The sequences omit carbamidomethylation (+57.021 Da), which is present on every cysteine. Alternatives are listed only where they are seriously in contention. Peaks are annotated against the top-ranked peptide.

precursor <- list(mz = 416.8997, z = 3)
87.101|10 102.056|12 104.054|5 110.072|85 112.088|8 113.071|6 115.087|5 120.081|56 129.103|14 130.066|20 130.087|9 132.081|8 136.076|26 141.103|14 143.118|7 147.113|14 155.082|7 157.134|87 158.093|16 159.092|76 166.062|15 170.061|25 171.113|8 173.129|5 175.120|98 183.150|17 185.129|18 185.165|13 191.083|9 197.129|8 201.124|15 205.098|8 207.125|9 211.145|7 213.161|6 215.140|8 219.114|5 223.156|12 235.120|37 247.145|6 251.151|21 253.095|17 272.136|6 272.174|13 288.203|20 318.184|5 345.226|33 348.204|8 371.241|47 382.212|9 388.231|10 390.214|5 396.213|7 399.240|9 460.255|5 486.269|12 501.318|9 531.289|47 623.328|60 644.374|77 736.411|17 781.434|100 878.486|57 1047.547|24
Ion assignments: [(110.072, "imm H"), (112.088, "imm R-NH3"), (143.118, "internal-AV-CO"), (157.134, "a2+"), (158.093, "y1-NH3+"), (159.092, "imm W"), (171.113, "internal-AV"), (175.120, "y1+"), (185.129, "b2+"), (207.125, "internal-PH-CO"), (223.156, "internal-HL-CO"), (235.120, "internal-PH"), (251.151, "internal-HL"), (345.226, "y3+"), (348.204, "internal-PHL"), (382.212, "y7-H2O++"), (460.255, "y4+"), (531.289, "y5+"), (644.374, "y6+"), (781.434, "y7+"), (878.486, "y8+"), (1047.547, "y9-NH3+")]
Potential peptides:
  ALWPHLADAVR: 0.99
Molecular formula: C58H89N17O14
Calculated monoisotopic mass: 1247.6775 Da
Share of listed intensity explained: 59%
Backbone bonds with an ion: 8 of 10
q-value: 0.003
From protein: Multifunctional cyclase-dehydratase-3-O-methyl transferase TcmN (tcmN1, A0ABY3YTA2)
Position in protein: 114-124
Protein's organism: Streptomyces rimosus
Measured neutral mass: 1247.677 Da
Order not shown by the fragments: A1-L2, A9-V10

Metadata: Origin (species): Streptomyces rimosus subsp. rimosus. Experimental condition: material: cells. Cleaved with trypsin. The data come from Q Exactive HF. Charge deconvolution was applied to those fragments whose charge was readable.